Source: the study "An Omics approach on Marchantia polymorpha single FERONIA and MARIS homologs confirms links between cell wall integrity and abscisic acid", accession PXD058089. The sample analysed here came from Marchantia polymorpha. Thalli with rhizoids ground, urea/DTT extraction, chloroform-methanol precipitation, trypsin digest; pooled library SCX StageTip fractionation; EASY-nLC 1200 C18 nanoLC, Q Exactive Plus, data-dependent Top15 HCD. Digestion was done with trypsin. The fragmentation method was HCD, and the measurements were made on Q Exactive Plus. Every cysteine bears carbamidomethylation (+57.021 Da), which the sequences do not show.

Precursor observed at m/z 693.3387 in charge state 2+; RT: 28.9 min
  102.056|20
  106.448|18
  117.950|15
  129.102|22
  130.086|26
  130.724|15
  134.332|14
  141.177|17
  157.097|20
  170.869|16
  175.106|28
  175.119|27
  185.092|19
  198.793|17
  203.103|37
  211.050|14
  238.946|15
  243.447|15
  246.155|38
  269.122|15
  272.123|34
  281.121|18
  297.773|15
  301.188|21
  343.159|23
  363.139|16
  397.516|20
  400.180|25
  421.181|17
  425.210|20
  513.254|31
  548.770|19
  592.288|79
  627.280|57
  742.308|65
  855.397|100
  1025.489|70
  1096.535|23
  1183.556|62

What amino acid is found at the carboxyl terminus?
Arginine, i.e. R.

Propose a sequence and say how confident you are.
TTSAGIIDHDEAR 99%

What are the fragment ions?
102.06: imm. E
175.11: a2
175.12: y1
185.09: b2-H2O
203.10: b2
246.16: y2
272.12: b3-H2O
343.16: b4-H2O
400.18: b5-H2O
513.25: y9^2+
548.77: y10^2+
592.29: y11^2+
627.28: y5
742.31: y6
855.40: y7
1025.49: y9
1096.54: y10
1183.56: y11

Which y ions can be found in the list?
y1, y2, y5, y6, y7, y9, y10 and y11.